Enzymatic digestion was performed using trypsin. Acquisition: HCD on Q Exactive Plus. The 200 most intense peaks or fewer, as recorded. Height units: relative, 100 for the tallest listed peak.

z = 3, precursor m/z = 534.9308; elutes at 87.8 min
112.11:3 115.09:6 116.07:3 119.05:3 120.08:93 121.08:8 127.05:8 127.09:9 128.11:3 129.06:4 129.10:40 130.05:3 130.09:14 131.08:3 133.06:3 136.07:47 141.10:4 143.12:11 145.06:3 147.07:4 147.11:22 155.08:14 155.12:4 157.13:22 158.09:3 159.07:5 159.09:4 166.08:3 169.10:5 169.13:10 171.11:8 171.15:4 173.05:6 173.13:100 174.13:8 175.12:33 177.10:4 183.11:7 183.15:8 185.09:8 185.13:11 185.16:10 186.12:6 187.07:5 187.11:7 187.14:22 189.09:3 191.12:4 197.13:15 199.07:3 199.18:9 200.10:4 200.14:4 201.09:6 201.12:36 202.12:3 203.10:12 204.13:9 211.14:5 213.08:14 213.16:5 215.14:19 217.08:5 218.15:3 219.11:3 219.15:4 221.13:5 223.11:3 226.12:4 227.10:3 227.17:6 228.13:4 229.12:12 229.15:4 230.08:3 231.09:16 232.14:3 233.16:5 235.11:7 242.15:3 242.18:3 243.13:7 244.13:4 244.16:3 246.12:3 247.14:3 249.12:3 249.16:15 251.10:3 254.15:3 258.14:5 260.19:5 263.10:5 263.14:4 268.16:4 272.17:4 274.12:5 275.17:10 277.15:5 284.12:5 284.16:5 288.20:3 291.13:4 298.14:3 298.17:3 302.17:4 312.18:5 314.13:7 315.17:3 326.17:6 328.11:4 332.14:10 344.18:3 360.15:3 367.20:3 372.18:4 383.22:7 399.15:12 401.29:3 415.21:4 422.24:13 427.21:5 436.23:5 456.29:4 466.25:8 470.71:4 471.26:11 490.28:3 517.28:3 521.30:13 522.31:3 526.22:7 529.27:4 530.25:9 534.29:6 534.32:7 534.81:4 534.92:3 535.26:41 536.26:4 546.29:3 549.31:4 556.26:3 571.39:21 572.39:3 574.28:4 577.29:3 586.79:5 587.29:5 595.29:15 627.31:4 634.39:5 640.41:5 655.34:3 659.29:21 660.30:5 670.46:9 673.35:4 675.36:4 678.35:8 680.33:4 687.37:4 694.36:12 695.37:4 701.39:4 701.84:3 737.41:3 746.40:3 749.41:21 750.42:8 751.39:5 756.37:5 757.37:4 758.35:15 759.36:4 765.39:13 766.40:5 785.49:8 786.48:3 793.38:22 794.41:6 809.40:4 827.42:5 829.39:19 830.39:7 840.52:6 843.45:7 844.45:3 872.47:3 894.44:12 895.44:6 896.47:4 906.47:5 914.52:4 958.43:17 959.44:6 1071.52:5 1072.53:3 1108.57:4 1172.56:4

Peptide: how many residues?
Residues: 14.

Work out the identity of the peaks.
175.12 y1 +R; 312.18 y2 +H; 383.22 y3 +A; 530.25 y4 +M(+15.99); 659.29 y5 +E; 758.35 y6 +V; 829.39 y7 +A; 958.43 y8 +E; 1071.52 y9 +L; 1172.56 y10 +T; 586.79 y10²⁺; 701.84 y12²⁺ +TE; 201.12 b2 +SL; 302.17 b3 +T; 158.09 y1-NH3; 466.25 y4-CH4SO; 595.29 y5-CH4SO; 694.36 y6-CH4SO; 765.39 y7-CH4SO; 894.44 y8-CH4SO; 470.71 y8-H2O²⁺; 1108.57 y10-CH4SO; 183.11 b2-H2O; 284.16 b3-H2O; 756.37 b7-H2O; 173.13 a2; 534.92 precursor³⁺; 314.13 int. TET-H2O; 332.14 int. TET; 174.13 a2+i; 202.12 b2+i; 587.29 y10²⁺+i; 757.37 b7-H2O+i; 759.36 y6+i; 766.40 y7-CH4SO+i; 830.39 y7+i; 895.44 y8-CH4SO+i; 959.44 y8+i; 1072.53 y9+i

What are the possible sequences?
SLTETLEAVEM(+15.99)AHR [very strong, 99%]

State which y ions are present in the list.
y1, y2, y3, y4, y5, y6, y7, y8, y9, y10 and y12.